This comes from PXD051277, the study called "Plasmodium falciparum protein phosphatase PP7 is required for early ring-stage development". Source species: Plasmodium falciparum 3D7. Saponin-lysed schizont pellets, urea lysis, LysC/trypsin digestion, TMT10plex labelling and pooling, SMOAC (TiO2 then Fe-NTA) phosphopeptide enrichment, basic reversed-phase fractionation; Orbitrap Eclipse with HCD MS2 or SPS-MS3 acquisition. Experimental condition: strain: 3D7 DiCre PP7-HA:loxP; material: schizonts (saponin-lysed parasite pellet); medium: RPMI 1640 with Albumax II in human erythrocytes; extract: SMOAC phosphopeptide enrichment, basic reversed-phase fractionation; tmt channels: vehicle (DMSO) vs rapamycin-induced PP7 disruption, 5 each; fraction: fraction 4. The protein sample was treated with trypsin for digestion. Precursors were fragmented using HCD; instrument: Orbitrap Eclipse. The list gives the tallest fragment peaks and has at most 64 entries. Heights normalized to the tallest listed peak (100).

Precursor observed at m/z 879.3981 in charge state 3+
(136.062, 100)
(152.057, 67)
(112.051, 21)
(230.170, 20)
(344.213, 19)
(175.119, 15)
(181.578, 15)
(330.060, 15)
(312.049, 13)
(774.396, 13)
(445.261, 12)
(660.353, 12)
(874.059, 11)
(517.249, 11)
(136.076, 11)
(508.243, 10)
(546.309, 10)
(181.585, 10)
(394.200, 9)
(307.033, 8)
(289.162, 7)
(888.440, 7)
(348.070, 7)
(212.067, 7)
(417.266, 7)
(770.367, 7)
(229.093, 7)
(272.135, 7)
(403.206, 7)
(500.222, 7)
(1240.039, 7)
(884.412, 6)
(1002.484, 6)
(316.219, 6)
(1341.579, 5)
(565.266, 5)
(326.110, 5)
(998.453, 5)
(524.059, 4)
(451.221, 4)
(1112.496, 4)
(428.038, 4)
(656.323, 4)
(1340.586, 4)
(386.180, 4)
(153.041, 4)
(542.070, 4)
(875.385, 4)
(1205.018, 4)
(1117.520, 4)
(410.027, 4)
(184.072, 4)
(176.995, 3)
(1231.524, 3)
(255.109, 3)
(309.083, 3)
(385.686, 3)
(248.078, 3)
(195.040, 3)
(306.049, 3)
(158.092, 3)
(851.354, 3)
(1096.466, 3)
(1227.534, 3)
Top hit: (tmt)-NTTNNNNNYNNNNNNRNNNR
Chance of being right: 99%
Alternative assignments: none
Formula: C97[13C]4H159N42[15N]O41 | Precursor error: -2.2 ppm | Matched intensity: 42% | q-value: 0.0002 | Species: Plasmodium falciparum
Ion assignments: whole tag = 230.170; b1 = 344.213; y1 = 175.119; b5 = 774.396; b2 = 445.261; b4 = 660.353; y4 = 517.249; imm(Y) = 136.076; y8 2+ = 508.243; b3 = 546.309; y6 2+ = 394.200; y2 = 289.162; b6 = 888.440; a2 = 417.266; y6-NH3 = 770.367; y2-NH3 = 272.135; y3 = 403.206; y4-NH3 = 500.222; y7-NH3 = 884.412; b7 = 1002.484; a1 = 316.219; y11-NH3 isotope = 1341.579; y9 2+ = 565.266; y8-NH3 = 998.453; y7 2+ = 451.221; y9-NH3 = 1112.496; y5-NH3 = 656.323; y11-NH3 = 1340.586; y3-NH3 = 386.180; y6-NH3 2+ = 385.686; y1-NH3 = 158.092; y18 2+ = 1096.466